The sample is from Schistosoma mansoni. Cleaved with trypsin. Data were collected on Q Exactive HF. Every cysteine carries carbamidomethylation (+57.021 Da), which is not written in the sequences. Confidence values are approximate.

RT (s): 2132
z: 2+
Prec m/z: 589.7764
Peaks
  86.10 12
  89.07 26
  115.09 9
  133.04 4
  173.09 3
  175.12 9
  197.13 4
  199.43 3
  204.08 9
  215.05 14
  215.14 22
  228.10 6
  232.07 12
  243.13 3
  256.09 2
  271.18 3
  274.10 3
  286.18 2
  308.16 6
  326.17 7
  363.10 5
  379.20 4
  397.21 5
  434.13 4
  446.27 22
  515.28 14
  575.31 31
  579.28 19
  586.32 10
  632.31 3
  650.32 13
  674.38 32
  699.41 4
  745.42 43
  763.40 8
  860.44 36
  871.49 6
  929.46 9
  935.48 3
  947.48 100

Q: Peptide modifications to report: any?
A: Nope.

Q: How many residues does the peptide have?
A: 11 amino acid residues.

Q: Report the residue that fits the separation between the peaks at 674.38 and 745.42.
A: A residue mass of 71.04, that of alanine (A), matches the observed gap of 71.04.

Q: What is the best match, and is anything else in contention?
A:
- ACSDAVESALR | 99%

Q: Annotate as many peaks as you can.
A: {"Imm-L/I": 86.10, "Imm-C(cam)": 133.04, "y(1)": 175.12, "a(2)": 204.08, "b(2)": 232.07, "int SDA-H2O": 256.09, "y(2)-NH3": 271.18, "int SDA": 274.10, "int CSD": 363.10, "b(4)": 434.13, "y(4)": 446.27, "y(5)": 575.31, "y(6)": 674.38, "y(7)": 745.42, "y(8)": 860.44, "y(9)-H2O": 929.46, "y(9)": 947.48}
Likely also present: EITALAPSTM[Oxidation]K, 2+, precursor 589.31. Ions: b(2) 243.13, y(5) 579.28, y(6) 650.32, y(7) 763.40, y(9) 935.48